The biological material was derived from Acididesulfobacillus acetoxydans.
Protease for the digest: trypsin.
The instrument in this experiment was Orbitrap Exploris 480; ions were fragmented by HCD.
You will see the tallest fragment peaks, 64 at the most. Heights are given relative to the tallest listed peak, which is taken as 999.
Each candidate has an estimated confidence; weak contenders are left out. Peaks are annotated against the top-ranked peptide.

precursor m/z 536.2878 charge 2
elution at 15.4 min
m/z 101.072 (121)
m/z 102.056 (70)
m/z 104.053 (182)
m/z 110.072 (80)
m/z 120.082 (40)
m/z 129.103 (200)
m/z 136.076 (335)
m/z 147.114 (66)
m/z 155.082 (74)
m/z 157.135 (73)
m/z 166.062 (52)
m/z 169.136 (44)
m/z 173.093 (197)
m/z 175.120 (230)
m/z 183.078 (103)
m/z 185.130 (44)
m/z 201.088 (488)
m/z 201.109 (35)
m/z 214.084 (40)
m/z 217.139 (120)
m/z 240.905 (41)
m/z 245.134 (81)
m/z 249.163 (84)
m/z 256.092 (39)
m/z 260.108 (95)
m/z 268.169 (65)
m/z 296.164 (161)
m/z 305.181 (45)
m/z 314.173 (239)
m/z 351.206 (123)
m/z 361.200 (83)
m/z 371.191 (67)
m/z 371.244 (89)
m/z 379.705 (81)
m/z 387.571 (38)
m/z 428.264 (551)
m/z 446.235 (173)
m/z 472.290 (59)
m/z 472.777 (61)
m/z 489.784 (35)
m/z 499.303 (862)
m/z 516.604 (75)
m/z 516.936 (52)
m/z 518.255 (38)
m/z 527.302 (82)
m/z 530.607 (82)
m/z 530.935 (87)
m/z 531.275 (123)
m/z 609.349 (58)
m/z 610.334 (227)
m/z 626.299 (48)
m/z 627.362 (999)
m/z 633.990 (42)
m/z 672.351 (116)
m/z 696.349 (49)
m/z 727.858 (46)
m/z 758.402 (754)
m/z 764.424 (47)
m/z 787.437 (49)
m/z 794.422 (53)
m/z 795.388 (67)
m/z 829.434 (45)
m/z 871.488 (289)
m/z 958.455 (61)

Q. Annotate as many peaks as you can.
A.
101.07: immonium Q
102.06: a1
104.05: immonium M
155.08: int GP
157.14: int AL-CO
173.09: a2
175.12: y1
183.08: b2-H2O
185.13: int AL
201.09: b2
217.14: int LM-CO
245.13: int LM
260.11: int MQ
296.16: b3-H2O
314.17: b3
371.19: y7-NH3++
371.24: y3
379.71: y7++
428.26: y4
499.30: y5
610.33: y6-NH3
626.30: b6-H2O
627.36: y6
758.40: y7
871.49: y8

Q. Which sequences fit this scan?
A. EALMQAGPVR (almost certain, 99%)

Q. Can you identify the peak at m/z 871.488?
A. Ion y8 is the peak at m/z 871.488: the last 8 residues (LMQAGPVR), charge 1+.